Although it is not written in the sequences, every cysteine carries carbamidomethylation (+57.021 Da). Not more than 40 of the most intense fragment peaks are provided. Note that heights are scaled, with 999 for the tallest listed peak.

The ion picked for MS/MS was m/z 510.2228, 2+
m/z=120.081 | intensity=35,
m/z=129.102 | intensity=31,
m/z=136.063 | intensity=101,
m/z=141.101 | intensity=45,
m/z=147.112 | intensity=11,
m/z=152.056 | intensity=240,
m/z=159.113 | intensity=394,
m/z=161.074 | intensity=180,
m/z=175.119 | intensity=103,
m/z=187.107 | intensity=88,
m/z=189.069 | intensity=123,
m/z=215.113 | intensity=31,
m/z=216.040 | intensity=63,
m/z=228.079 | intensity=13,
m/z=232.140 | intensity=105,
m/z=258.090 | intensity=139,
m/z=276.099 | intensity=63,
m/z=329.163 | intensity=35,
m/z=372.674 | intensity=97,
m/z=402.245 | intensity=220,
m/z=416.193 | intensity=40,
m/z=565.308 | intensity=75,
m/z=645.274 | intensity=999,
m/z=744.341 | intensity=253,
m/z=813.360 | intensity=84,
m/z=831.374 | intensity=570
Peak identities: 175.119 is y1 +R | 232.140 is y2 +G | 402.245 is y4 +GL | 645.274 is y5 +Y[Phospho] | 744.341 is y6 +V | 372.674 is y6(2+) | 831.374 is y7 +S | 416.193 is y7(2+) | 189.069 is b2 +GM | 276.099 is b3 +S | 215.113 is y2-NH3 | 813.360 is y7-H2O | 258.090 is b3-H2O | 161.074 is a2 | 159.113 is int(SV-CO) | 187.107 is int(SV) | 216.040 is imm. Y(ph)
Leading candidate: GMSVY[Phospho]GLGR (prob. 99%)
Modifications: phosphorylation on Y5; Calculated mass: 1018.4307 Da; Error: +0.3 ppm; Backbone bonds with an ion: 6 of 8; Protein: Calponin-3 (CNN3, Q15417); Protein positions: 257-265; Stretches of unproven order: G1-M2, G6-L7

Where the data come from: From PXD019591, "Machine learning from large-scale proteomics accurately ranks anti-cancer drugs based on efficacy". Sample from Homo sapiens. Digestion: trypsin. The data come from Q Exactive Plus.